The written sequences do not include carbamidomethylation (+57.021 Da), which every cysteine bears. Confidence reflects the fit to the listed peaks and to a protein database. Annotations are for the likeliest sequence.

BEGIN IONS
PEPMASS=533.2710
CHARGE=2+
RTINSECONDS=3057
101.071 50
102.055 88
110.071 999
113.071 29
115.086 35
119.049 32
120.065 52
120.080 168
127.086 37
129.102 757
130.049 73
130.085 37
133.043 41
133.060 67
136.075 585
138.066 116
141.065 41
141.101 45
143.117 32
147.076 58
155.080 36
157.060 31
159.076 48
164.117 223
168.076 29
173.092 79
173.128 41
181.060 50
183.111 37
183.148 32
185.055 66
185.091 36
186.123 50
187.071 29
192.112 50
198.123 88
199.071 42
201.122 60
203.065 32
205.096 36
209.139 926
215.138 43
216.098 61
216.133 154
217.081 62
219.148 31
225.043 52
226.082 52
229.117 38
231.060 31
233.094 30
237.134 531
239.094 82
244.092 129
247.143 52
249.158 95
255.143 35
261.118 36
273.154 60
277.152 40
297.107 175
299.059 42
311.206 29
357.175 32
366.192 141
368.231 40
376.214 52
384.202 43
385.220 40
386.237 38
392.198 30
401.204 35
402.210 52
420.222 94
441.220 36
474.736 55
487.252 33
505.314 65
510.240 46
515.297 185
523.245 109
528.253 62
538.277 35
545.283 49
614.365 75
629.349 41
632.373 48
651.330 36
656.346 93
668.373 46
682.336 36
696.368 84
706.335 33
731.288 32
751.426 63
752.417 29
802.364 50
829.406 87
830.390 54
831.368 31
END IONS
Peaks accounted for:
y2 +YD: 297.11
y4 +KL: 538.28
y6 +GS: 682.34
y7 +F: 829.41
b2 +HV: 237.13
b3 +F: 384.20
b4 +G: 441.22
b5 +S: 528.25
b6 +K: 656.35
b7²⁺ +L: 385.22
b3-H2O: 366.19
b5-H2O: 510.24
b7-H2O: 751.43
b7-H2O²⁺: 376.21
a2: 209.14
internal SK-H2O: 198.12
internal FG: 205.10
internal SK: 216.13
internal VF-CO: 219.15
internal VF: 247.14
internal LY-CO: 249.16
internal GSK-H2O: 255.14
internal GSK: 273.15
internal LY: 277.15
internal GSKL: 386.24
internal FGSK: 420.22
imm H: 110.07
imm F: 120.08
imm Y: 136.08
Assignment: HVFGSKLYD
Conf.: almost certain, 98%
Alternative assignments: none found
Calculated mass: 1064.5291 Da
Error: -1.5 ppm
Matched intensity: 52%
Bonds covered: 6 of 8
Protein match: Cell cycle protein GpsB (gpsB, P0CI74)
Species: Bacillus subtilis
Residues the ladder does not order: H1-V2, Y8-D9

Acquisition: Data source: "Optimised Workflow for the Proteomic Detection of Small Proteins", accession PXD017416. Sample: Bacillus subtilis subsp. subtilis str. 168. Experimental condition: strain: 168 trp+; material: cells (intracellular proteins); extract: Lys-C digest; method: Q Exactive, HCD. Precursors were fragmented using HCD.